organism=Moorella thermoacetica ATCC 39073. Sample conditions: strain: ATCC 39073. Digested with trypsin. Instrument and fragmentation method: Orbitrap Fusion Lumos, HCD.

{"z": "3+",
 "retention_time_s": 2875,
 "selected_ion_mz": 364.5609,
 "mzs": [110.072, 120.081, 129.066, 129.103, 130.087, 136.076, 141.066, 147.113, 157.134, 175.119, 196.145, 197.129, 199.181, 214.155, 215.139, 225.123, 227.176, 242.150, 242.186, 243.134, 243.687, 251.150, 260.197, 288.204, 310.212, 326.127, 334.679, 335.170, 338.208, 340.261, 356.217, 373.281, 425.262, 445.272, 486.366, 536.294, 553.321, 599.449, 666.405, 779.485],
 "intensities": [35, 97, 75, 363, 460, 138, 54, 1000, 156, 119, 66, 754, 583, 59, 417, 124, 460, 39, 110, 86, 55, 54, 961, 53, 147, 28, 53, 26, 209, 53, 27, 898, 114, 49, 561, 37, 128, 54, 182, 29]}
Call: ALQILQHLR
Confidence in the match: probable, 90%
Molecular formula: C49H86N16O12
Theoretical neutral mass: 1090.6611 Da
Precursor mass error: -0.2 ppm
Intensity explained: 10%
Backbone bonds with an ion: 6 of 8
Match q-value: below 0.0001
Observed mass: 1090.661 Da
Order taken from the database: A1-Q3
Peak identities:
ion	m/z
immonium H	110.072
a2	157.134
y1	175.119
y2	288.204
y3	425.262
y4-NH3	536.294
y4	553.321
y5	666.405
y6	779.485